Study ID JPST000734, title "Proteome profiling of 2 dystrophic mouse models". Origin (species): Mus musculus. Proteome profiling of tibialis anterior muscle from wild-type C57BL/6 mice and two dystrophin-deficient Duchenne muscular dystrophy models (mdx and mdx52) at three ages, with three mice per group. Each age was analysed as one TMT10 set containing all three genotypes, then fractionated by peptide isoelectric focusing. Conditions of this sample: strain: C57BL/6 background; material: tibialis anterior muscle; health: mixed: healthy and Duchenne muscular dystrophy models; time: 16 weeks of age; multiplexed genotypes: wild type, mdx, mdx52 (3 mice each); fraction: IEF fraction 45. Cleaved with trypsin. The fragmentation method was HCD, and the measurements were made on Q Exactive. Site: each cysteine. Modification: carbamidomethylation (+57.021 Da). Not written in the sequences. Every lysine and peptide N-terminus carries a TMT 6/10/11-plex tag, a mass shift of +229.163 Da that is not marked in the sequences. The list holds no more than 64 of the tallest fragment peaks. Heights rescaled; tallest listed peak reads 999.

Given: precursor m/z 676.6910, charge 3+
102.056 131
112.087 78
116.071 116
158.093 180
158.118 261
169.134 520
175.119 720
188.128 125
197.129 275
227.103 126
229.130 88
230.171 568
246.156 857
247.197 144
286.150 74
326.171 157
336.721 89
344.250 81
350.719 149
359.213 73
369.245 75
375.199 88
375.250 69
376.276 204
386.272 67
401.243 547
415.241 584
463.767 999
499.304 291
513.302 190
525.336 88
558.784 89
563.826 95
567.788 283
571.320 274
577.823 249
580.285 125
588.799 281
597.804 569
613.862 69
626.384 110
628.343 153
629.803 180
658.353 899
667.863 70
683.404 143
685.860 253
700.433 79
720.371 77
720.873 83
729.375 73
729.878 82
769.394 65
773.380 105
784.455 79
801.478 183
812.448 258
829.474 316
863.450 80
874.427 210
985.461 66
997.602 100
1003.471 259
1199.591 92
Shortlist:
1. RVGTGEPVETDSPVEAR - 99%
Chemical formula: C82[13C]4H143N24[15N]O31; Theoretical neutral mass: 2027.0486 Da; Bond coverage: 12 of 16; Protein match: Titin (Ttn, A2ASS6); Measured neutral mass: 2027.051 Da; Termini: one end was not made by the enzyme; Order not shown by the fragments: V2-G5, P13-V14
Peak annotations: {"b7^2+": 463.767, "y6": 658.353, "y2": 246.156, "y1": 175.119, "b6^2+": 415.241, "tag ion": 230.171, "int PV-CO": 169.134, "b6": 829.474, "int PV": 197.129, "y5": 571.320, "y9": 1003.471, "b6-NH3": 812.448, "b11^2+": 685.860, "b9^2+": 577.823, "y8": 874.427, "b8^2+": 513.302, "a6": 801.478, "y1-NH3": 158.093, "int EPV": 326.171, "b10^2+": 628.343, "b5^2+": 350.719, "b5-NH3": 683.404, "immonium E": 102.056, "int EP": 227.103, "b4-NH3": 626.384, "y7": 773.380, "y11": 1199.591, "y2-NH3": 229.130, "b3-NH3": 525.336, "y3": 375.199, "b12-H2O^2+ isotope": 720.873, "b12^2+ isotope": 729.878, "b5": 700.433, "immonium R-NH3": 112.087, "b12-H2O^2+": 720.371, "b12^2+": 729.375, "b1": 386.272, "y9-H2O": 985.461, "b13-NH3^2+": 769.394}